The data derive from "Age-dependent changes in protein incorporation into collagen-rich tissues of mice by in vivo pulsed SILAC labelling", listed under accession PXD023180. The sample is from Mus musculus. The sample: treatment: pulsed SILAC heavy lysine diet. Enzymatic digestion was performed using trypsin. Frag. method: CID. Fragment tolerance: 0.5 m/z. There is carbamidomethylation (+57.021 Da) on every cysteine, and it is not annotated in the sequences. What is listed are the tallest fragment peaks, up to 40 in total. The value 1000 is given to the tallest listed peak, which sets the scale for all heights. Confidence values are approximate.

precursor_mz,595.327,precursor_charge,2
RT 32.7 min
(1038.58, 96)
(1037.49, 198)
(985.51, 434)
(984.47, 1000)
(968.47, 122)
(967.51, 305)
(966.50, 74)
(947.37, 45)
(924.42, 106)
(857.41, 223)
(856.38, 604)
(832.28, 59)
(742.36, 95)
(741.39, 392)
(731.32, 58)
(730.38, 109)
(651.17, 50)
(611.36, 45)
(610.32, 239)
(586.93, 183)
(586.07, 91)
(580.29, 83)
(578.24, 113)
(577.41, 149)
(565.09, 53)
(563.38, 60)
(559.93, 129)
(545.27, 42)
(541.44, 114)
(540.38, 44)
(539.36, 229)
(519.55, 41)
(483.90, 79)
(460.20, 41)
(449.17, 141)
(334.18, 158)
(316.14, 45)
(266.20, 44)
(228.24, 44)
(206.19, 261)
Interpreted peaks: {"y(2)": 266.20, "y(4)": 539.36, "y(5)": 610.32, "y(6)": 741.39, "y(7)": 856.38, "y(8)": 984.47, "y(9)(2+)": 559.93, "b(2)": 206.19, "b(3)": 334.18, "b(4)": 449.17, "b(5)": 580.29, "b(6)": 651.17, "b(8)": 924.42, "b(9)": 1037.49, "y(8)-18": 966.50, "y(8)-18(2+)": 483.90, "b(3)-18": 316.14, "b(5)-17": 563.38, "precursor-18(2+)": 586.07, "y(4) iso1": 540.38, "y(5) iso1": 611.36, "y(6) iso1": 742.36, "y(7) iso1": 857.41, "y(8) iso1": 985.51, "b(9) iso1": 1038.58}
Matches:
1) AK[+6.0201]QDMACLLK[+6.0201] (very high)
Cleavages seen: 8 of 9 | Order not fixed by the main ion series: C7-L8